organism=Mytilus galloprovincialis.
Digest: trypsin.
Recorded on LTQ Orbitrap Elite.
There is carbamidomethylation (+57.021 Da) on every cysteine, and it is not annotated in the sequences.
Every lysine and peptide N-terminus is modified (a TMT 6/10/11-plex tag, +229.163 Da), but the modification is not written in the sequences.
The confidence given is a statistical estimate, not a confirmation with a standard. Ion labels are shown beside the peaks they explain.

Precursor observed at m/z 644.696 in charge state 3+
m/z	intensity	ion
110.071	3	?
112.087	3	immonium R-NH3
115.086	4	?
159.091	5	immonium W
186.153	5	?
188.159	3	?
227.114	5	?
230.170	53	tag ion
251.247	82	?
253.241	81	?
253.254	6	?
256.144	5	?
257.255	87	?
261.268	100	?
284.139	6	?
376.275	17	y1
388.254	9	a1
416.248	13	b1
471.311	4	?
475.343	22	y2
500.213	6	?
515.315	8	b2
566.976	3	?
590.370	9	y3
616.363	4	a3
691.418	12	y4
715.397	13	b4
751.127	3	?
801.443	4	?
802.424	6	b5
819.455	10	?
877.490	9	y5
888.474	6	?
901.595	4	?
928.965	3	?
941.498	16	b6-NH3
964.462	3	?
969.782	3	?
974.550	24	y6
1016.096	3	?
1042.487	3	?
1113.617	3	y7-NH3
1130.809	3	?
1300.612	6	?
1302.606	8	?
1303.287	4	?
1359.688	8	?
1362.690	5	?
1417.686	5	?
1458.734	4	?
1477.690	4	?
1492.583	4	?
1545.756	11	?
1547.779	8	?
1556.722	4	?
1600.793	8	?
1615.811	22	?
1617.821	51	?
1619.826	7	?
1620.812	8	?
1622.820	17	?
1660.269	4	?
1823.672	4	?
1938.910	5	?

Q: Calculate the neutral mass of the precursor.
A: Evaluating 3 × (m/z − 1.00728) gives 1931.066 Da.

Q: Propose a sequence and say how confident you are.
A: WVEASRPWTDVK
Match probability: 99%